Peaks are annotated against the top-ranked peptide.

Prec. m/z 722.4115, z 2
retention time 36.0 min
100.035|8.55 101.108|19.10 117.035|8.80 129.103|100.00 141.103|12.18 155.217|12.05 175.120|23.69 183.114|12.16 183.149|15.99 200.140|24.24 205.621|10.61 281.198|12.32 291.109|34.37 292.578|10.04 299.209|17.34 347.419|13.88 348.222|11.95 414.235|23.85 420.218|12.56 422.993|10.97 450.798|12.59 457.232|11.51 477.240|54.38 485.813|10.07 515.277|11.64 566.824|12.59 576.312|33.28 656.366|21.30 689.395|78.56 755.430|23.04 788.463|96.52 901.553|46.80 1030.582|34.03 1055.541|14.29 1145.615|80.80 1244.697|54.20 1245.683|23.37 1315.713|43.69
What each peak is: 101.11 is a1, 175.12 is y1, 183.11 is b2-NH3, 200.14 is b2, 281.20 is b3-H2O, 299.21 is b3, 414.24 is b4, 420.22 is y4, 457.23 is VDEI internal, 477.24 is y5, 576.31 is y6, 656.37 is b6, 689.40 is y7, 755.43 is b7, 788.46 is y8, 901.55 is y9, 1030.58 is y10, 1145.62 is y11, 1244.70 is y12, 1315.71 is y13
Best hit: KAVDEIVLVGGSTR [confident]
Modifications: none
Formula: C62H110N18O21
Precursor mass error: -0.6 ppm
Species: Gibberella zeae
Observed mass: 1442.808 Da

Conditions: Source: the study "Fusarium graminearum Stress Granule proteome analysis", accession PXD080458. The sample was sourced from Fusarium graminearum. Enzymatic digestion was performed using trypsin. Analysis was carried out on Q Exactive.